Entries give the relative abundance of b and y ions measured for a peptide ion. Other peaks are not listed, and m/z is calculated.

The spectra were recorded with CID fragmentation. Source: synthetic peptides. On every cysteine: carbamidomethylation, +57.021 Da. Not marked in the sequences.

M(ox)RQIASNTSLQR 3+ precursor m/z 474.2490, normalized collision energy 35
-----
175.119|153 "y1"
252.150|137 "y4++"
273.147|114 "b4++"
302.674|42 "y5++"
303.178|187 "y2"
304.144|88 "b2"
308.665|371 "b5++"
352.181|421 "b6++"
359.696|257 "y6++"
403.212|458 "y7++"
409.203|339 "b7++"
416.262|357 "y3"
432.202|103 "b3"
438.730|257 "y8++"
459.727|1000 "b8++"
503.243|722 "b9++"
503.294|722 "y4"
545.286|299 "b4"
559.302|136 "y10++"
559.785|136 "b10++"
604.341|348 "y5"
616.324|455 "b5"
623.814|94 "b11++"
637.352|45 "y11++"
703.356|215 "b6"
718.384|172 "y6"
805.416|204 "y7"
817.398|78 "b7"
876.453|17 "y8"
918.446|14 "b8"
989.537|3 "y9"
-----

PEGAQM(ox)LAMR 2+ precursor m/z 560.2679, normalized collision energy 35
-----
175.119|195 "y1"
227.103|337 "b2"
284.124|152 "b3"
306.159|146 "y2"
319.162|17 "y5++"
355.161|148 "b4"
377.197|209 "y3"
383.191|17 "y6++"
447.220|42 "y8++"
483.220|131 "b5"
490.281|156 "y4"
511.742|78 "y9++"
630.255|66 "b6"
637.316|203 "y5"
743.339|68 "b7"
765.375|271 "y6"
814.376|42 "b8"
836.412|83 "y7"
893.433|1000 "y8"
945.417|233 "b9"
1022.476|125 "y9"
-----

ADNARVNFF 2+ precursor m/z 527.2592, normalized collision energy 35
-----
166.086|536 "y1"
187.071|32 "b2"
301.114|47 "b3"
313.155|652 "y2"
314.164|125 "b6++"
371.186|61 "b7++"
372.151|75 "b4"
377.206|4 "y6++"
427.198|336 "y3"
434.227|193 "y7++"
444.720|1000 "b8++"
528.253|3 "b5"
627.321|262 "b6"
682.367|132 "y5"
741.364|612 "b7"
753.404|100 "y6"
867.447|116 "y7"
888.432|690 "b8"
982.474|3 "y8"
-----

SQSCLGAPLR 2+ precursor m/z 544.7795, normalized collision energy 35
-----
175.119|63 "y1"
216.098|309 "b2"
288.203|19 "y2"
303.130|80 "b3"
385.256|881 "y3"
393.718|5 "y7++"
437.234|58 "y8++"
456.293|228 "y4"
463.161|56 "b4"
501.263|26 "y9++"
513.314|791 "y5"
576.245|294 "b5"
626.398|228 "y6"
633.266|100 "b6"
704.303|441 "b7"
786.429|235 "y7"
801.356|13 "b8"
873.461|1000 "y8"
914.440|105 "b9"
1001.520|2 "y9"
-----

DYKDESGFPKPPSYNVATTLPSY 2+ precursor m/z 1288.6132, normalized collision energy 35
-----
366.166|31 "y3"
407.193|8 "b3"
479.250|33 "y4"
522.219|40 "b4"
580.298|3 "y5"
651.262|31 "b5"
681.322|13 "b12++"
681.345|13 "y6"
738.294|22 "b6"
752.383|12 "y7"
769.398|5 "y14++"
795.316|22 "b7"
806.370|7 "b14++"
817.925|5 "y15++"
851.451|11 "y8"
863.391|11 "b15++"
891.459|9 "y16++"
912.926|39 "b16++"
942.384|239 "b8"
948.444|92 "b17++"
963.486|13 "y18++"
965.494|8 "y9"
998.968|71 "b18++"
1039.437|74 "b9"
1049.492|124 "b19++"
1085.521|7 "y20++"
1106.034|1000 "b20++"
1128.557|6 "y10"
1149.568|55 "y21++"
1154.560|44 "b21++"
1167.532|283 "b10"
1198.076|56 "b22++"
1215.589|11 "y11"
1231.100|340 "y22++"
1264.584|20 "b11"
1312.642|8 "y12"
1361.637|8 "b12"
1409.695|306 "y13"
1448.669|23 "b13"
1537.790|17 "y14"
1611.733|37 "b14"
1634.842|229 "y15"
1725.776|37 "b15"
1781.911|24 "y16"
1824.844|94 "b16"
1838.932|29 "y17"
1895.881|100 "b17"
1925.964|34 "y18"
1996.929|41 "b18"
-----

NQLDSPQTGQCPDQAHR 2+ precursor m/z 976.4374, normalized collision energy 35
-----
312.178|70 "y2"
356.193|82 "b3"
383.215|99 "y3"
471.220|115 "b4"
506.225|23 "y8++"
511.274|481 "y4"
558.252|115 "b5"
585.259|13 "y10++"
626.300|46 "y5"
649.289|43 "y11++"
655.305|16 "b6"
697.815|258 "y12++"
723.353|721 "y6"
741.331|1000 "y13++"
783.363|58 "b7"
798.845|145 "y14++"
855.387|293 "y15++"
883.384|564 "y7"
884.411|368 "b8"
889.382|10 "b16++"
919.416|28 "y16++"
941.432|57 "b9"
1011.443|106 "y8"
1068.464|513 "y9"
1069.491|388 "b10"
1169.512|423 "y10"
1229.521|133 "b11"
1297.570|38 "y11"
1326.574|1 "b12"
1394.623|693 "y12"
1441.601|180 "b13"
1481.655|481 "y13"
1569.660|36 "b14"
1596.682|153 "y14"
1640.697|50 "b15"
1709.766|30 "y15"
1777.756|124 "b16"
-----

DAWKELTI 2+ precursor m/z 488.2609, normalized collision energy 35
-----
187.071|387 "b2"
233.150|374 "y2"
251.126|1 "b4++"
302.189|3 "y5++"
346.234|32 "y3"
372.190|51 "b6++"
373.151|382 "b3"
395.229|732 "y6++"
422.714|441 "b7++"
430.747|155 "y7++"
475.276|117 "y4"
501.246|26 "b4"
603.371|803 "y5"
630.288|55 "b5"
743.372|546 "b6"
789.451|1000 "y6"
844.420|962 "b7"
860.488|4 "y7"
-----